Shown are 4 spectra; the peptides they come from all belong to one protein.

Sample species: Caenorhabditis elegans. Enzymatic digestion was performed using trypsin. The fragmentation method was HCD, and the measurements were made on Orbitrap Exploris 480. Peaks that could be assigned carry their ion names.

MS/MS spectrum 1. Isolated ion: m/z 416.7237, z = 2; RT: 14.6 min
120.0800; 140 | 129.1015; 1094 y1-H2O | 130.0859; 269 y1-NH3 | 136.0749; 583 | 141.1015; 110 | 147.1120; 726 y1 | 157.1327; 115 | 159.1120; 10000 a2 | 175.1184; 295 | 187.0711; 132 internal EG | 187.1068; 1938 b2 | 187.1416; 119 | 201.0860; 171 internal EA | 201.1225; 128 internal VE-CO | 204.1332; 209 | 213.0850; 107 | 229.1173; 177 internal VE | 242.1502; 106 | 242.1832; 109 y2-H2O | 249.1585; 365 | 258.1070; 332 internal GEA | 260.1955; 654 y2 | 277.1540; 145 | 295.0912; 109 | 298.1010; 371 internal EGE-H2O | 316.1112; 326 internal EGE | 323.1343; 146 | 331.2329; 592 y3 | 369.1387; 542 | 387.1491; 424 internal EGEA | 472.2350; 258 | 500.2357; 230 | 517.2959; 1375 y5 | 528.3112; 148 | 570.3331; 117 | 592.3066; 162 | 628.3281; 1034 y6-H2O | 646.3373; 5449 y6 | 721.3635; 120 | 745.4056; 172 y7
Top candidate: SVEGEALK (confident, 99%)

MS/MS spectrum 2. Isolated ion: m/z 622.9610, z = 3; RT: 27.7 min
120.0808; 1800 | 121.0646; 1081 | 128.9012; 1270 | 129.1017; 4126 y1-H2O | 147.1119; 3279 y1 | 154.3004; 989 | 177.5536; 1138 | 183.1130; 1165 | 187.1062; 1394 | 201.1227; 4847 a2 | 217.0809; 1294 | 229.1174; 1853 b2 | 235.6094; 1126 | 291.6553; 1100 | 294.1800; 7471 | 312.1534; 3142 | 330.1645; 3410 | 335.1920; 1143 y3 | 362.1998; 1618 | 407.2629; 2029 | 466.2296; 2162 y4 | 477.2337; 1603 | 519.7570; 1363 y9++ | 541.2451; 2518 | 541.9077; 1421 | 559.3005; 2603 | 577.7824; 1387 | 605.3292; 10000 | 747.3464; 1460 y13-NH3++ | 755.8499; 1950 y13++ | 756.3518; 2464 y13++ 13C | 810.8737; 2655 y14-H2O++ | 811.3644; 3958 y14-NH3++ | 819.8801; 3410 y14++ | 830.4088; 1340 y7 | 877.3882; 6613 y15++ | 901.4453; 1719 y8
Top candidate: LDQDELDHANHLMTSK (confident, 99%)

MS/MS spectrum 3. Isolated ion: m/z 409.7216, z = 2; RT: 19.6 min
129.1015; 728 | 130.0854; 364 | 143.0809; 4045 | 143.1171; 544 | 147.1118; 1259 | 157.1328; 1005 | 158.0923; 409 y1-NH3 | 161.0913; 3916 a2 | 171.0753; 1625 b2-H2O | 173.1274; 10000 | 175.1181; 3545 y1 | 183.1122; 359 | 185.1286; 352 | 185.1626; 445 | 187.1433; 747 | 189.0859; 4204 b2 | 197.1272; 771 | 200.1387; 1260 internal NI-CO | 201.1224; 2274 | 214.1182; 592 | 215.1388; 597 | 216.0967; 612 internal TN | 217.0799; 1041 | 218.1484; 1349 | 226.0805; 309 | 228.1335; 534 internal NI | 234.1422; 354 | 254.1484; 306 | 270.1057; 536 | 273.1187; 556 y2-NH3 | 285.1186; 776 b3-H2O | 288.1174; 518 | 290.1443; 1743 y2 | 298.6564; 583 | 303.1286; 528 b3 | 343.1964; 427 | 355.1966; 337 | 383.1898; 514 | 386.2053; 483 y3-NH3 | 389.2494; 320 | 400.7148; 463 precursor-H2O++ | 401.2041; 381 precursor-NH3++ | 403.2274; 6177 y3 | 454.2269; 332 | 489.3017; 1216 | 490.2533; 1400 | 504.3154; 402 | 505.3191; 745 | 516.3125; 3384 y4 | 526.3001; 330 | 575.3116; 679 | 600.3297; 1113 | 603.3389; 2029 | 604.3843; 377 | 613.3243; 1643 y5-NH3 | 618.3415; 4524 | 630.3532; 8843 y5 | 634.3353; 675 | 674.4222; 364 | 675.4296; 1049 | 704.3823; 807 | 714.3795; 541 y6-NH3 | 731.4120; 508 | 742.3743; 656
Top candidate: STNILDR (confident, 99%)

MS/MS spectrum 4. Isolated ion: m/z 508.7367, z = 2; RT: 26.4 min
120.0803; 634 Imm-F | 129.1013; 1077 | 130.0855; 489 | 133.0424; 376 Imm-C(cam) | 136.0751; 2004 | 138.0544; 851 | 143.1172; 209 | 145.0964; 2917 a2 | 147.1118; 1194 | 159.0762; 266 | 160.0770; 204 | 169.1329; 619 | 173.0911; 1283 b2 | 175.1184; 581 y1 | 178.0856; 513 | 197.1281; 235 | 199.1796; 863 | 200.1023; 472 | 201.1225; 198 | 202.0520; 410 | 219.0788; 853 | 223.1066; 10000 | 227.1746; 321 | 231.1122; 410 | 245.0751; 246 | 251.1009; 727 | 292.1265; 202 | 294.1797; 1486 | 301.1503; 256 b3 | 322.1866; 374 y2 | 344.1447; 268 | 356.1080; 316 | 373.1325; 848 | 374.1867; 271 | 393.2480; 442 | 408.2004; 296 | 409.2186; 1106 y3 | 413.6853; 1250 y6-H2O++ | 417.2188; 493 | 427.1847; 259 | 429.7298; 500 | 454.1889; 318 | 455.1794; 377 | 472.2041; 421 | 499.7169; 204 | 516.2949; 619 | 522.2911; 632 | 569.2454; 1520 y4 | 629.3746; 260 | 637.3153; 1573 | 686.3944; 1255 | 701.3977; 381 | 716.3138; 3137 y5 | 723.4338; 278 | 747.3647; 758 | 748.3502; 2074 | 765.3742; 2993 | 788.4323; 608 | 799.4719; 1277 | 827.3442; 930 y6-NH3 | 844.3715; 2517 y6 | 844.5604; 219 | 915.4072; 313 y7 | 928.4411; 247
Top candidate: TAQFC(+57.02)SFR (confident, 99%)

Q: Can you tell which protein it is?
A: WD repeat-containing protein fzy-1 (fzy-1, Q09373).

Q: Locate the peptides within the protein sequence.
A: LDQDELDHANHLMTSK (55-70), SVEGEALK (92-99), TAQFCSFR (371-378), STNILDR (490-496).

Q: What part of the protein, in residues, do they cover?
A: They cover 8% of the protein, 39 of its 507 residues.